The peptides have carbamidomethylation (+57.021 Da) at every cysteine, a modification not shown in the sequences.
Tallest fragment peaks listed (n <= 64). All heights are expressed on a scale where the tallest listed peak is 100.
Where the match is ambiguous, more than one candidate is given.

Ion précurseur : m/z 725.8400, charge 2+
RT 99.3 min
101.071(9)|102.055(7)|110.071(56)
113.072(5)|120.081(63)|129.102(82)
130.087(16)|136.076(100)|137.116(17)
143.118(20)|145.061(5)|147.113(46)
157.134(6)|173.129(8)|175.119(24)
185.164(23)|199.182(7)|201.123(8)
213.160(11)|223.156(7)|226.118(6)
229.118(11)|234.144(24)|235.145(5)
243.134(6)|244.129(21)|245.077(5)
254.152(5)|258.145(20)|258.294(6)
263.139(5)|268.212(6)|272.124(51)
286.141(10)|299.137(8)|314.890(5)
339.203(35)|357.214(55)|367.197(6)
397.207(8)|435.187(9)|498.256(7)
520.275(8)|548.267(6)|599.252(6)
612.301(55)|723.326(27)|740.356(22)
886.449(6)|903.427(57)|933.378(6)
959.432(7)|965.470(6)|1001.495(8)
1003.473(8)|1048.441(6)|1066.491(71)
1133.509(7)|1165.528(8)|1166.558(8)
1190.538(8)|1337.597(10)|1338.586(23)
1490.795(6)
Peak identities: {"immonium Y": 136.08, "y1-H2O": 129.10, "y9": 1066.49, "y8": 903.43, "y6": 612.30, "N(deam)GV internal": 272.12, "y1": 147.11, "y7-NH3": 723.33, "y2": 234.14, "y7": 740.36, "a3": 258.15, "y1-NH3": 130.09, "b2": 229.12, "b3": 286.14, "y12": 1337.60, "immonium Q": 101.07, "N(deam)GVY internal": 435.19, "a2": 201.12, "y3": 397.21, "a5": 520.28, "y4": 498.26, "b4-H2O": 367.20, "b5": 548.27, "VY internal": 263.14, "VY-CO internal": 235.15}
Ranked matches: {"LN(deam)GVYYQGGTYSK": 0.90}
PTMs: deamidation on N2 | Elemental formula: C66H95N15O22 | Error: -8.4 ppm | Share of listed intensity explained: 56% | Precursor neutral mass: 1449.665 Da | Order not fixed by the main ion series: none

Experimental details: Sample organism: Homo sapiens. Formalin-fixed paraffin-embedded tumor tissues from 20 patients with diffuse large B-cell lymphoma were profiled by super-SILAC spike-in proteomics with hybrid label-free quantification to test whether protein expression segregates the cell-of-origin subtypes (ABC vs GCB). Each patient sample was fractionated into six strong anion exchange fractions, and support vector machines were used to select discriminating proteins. Sample conditions: material: formalin-fixed paraffin-embedded tumor tissue; clinical group: diffuse large B-cell lymphoma; mixed: patient tumor and super-SILAC cell line standard; extract: tryptic peptides, strong anion exchange fractionation. Frag. method: HCD.